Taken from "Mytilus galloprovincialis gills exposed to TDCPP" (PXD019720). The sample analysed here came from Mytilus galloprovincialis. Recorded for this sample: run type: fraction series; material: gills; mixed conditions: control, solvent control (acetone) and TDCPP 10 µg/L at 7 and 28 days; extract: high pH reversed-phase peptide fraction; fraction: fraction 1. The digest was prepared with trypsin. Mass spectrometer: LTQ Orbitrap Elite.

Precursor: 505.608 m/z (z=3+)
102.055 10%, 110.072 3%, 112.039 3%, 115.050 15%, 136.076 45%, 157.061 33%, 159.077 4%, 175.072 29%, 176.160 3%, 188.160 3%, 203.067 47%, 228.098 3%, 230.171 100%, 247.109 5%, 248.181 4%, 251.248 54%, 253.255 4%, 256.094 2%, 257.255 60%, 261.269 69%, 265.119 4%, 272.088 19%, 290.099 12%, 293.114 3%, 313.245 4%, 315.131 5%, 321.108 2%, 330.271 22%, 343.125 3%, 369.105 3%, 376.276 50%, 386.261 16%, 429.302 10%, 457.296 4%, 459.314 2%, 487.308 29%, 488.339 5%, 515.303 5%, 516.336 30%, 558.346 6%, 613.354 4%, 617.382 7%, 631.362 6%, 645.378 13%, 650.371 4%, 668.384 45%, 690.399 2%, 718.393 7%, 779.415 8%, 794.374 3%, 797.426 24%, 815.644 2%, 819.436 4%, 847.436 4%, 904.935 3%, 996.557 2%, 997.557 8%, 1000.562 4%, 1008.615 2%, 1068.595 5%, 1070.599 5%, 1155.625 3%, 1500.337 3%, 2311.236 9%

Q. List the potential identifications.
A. SDSAK[TMT6plex]EYEK[TMT6plex]
P(correct): 0.99

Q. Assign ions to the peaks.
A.
| m/z | ion |
|---|---|
| 102.055 | immonium E |
| 136.076 | immonium Y |
| 175.072 | a2 |
| 203.067 | b2 |
| 230.171 | intact tag |
| 272.088 | b3-H2O |
| 290.099 | b3 |
| 343.125 | b4-H2O |
| 376.276 | y1 |
| 487.308 | y2-H2O |
| 516.336 | int SAK[TMT6plex] |
| 558.346 | int AK[TMT6plex]E |
| 631.362 | int DSAK[TMT6plex] |
| 645.378 | int SAK[TMT6plex]E |
| 650.371 | y3-H2O |
| 668.384 | y3 |
| 690.399 | a5 |
| 718.393 | b5 |
| 779.415 | y4-H2O |
| 797.426 | y4 |
| 847.436 | b6 |

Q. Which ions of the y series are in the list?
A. y1, y3 and y4.

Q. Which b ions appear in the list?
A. b2, b3, b5 and b6.

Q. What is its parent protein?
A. Protein disulfide-isomerase (MGAL_10B011470, A0A8B6EJ02), residues 162 to 170; it is shared, with other genes numbering 1.

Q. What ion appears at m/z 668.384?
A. That's y3 at m/z 668.384, in other words the last 3 residues (YEK), charge 1+.